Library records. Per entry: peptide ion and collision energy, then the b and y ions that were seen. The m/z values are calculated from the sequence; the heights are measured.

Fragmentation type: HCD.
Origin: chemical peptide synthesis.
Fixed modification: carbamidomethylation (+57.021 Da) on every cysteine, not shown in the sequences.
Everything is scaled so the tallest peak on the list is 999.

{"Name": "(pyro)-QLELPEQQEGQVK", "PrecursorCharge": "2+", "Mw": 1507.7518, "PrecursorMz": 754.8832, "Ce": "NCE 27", "msms": [[147.11, 60, "y1"], [225.12, 110, "b2"], [246.18, 40, "y2"], [354.17, 370, "b3"], [431.26, 70, "y4"], [467.25, 50, "b4"], [521.76, 979, "y9^2"], [560.30, 60, "y5"], [578.30, 180, "y10^2"], [688.36, 70, "y6"], [816.42, 80, "y7"], [945.46, 60, "y8"], [1042.52, 999, "y9"], [1155.60, 10, "y10"]]}

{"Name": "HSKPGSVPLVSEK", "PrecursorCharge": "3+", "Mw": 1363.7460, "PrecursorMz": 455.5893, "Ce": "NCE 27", "msms": [[147.11, 50, "y1"], [225.10, 10, "b2"], [276.16, 20, "y2"], [297.65, 80, "b6^2"], [336.70, 869, "y6^2"], [347.19, 190, "b7^2"], [353.19, 30, "b3"], [363.19, 100, "y3"], [386.23, 10, "y7^2"], [395.71, 30, "b8^2"], [452.26, 30, "b9^2"], [462.26, 200, "y4"], [507.27, 40, "b5"], [575.34, 150, "y5"], [594.30, 210, "b6"], [672.39, 999, "y6"], [693.37, 240, "b7"], [771.46, 10, "y7"]]}

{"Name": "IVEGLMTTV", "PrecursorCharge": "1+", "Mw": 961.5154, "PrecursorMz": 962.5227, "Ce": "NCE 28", "msms": [[213.16, 270, "b2"], [219.13, 230, "y2"], [342.20, 190, "b3"], [399.22, 869, "b4"], [512.31, 999, "b5"], [643.35, 440, "b6"], [744.40, 270, "b7"]]}